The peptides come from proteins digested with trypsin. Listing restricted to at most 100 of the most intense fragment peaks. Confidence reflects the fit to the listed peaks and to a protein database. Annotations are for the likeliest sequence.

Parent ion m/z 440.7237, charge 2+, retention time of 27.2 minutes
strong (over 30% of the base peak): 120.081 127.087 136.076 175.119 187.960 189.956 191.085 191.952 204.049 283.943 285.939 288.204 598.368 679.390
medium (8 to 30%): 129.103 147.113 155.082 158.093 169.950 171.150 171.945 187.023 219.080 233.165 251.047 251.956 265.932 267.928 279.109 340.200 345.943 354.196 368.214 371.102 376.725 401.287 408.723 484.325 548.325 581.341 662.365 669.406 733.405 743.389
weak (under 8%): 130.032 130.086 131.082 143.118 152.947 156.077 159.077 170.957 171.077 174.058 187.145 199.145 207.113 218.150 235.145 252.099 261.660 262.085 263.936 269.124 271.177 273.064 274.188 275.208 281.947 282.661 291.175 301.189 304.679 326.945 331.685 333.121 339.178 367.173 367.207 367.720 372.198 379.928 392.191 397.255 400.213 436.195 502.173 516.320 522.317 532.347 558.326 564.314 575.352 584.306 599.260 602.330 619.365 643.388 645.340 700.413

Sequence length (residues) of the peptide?
Its length is 7 residues.

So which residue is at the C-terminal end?
R = arginine.

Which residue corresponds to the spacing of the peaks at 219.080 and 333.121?
Observed difference: 114.041. Matching residue: asparagine (N). Residue mass: 114.043.

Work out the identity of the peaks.
175.12 -> y1; 288.20 -> y2; 401.29 -> y3; 548.33 -> y4; 662.37 -> y5; 331.69 -> y5^2; 733.41 -> y6; 367.21 -> y6^2; 219.08 -> b2; 333.12 -> b3; 158.09 -> y1-17; 271.18 -> y2-17; 484.33 -> y4-64; 598.37 -> y5-64; 645.34 -> y5-17; 669.41 -> y6-64; 155.08 -> b2-64; 269.12 -> b3-64; 191.09 -> a2; 408.72 -> parent-64^2

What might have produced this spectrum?
M(+15.99)ANM(+15.99)LLR (confidence 0.99)

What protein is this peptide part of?
Uncharacterized protein (PTSG_09777, F2UP12, Salpingoeca rosetta), residues 1839 to 1845.

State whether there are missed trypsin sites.
None were missed.